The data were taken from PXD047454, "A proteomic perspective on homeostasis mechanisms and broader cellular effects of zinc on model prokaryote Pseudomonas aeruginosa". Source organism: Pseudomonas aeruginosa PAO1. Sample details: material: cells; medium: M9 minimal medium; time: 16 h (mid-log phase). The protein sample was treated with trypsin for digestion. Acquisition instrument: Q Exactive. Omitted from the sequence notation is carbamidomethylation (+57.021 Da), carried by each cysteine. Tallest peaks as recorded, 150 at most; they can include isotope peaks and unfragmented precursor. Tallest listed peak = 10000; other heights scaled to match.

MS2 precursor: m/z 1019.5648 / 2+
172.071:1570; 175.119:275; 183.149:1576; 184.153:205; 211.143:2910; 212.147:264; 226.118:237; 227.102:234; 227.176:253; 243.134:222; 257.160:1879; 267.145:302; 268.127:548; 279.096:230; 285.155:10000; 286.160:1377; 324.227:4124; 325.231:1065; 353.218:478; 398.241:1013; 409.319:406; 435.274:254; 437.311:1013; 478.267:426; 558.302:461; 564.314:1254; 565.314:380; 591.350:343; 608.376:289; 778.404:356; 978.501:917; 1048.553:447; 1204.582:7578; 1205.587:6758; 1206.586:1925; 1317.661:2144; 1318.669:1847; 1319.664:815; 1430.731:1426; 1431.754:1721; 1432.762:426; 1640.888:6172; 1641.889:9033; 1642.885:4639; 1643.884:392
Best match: NGLLPIILPEAEVDELFR
Reliability: 0.99
Mods: none
Formula: C94H152N22O28
Calculated mass: 2037.1146 Da
Backbone bonds with an ion: 11 of 17
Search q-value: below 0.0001
Protein match: 3-isopropylmalate dehydratase small subunit (leuD, Q9HZA4)
Protein positions: 123-140
Precursor neutral mass: 2037.115 Da
Fragment ions: 285.155 b(3)+, 1641.889 y(14)+ iso1, 1204.582 y(10)+, 1205.587 y(10)+ iso1, 1640.888 y(14)+, 1642.885 y(14)+ iso2, 324.227 internal LLP, 211.143 internal LP, 1317.661 y(11)+, 1206.586 y(10)+ iso2, 257.160 a(3)+, 1318.669 y(11)+ iso1, 183.149 internal LP-CO, 172.071 b(2)+, 1430.731 y(12)+, 286.160 b(3)+ iso1, 564.314 y(4)+, 325.231 internal LLP iso1, 398.241 b(4)+, 437.311 internal LLPI, 978.501 y(8)+, 1319.664 y(11)+ iso2, 268.127 b(3)-NH3+, 478.267 b(5)-NH3+, 1643.884 y(14)+ iso3, 565.314 y(4)+ iso1, 778.404 y(6)+, 591.350 b(6)-NH3+, 267.145 b(3)-H2O+, 608.376 b(6)+, 175.119 y(1)+, 212.147 internal LP iso1, 435.274 y(3)+, 227.176 internal LL, 227.102 internal PE, 243.134 internal EL, 184.153 internal LP-CO iso1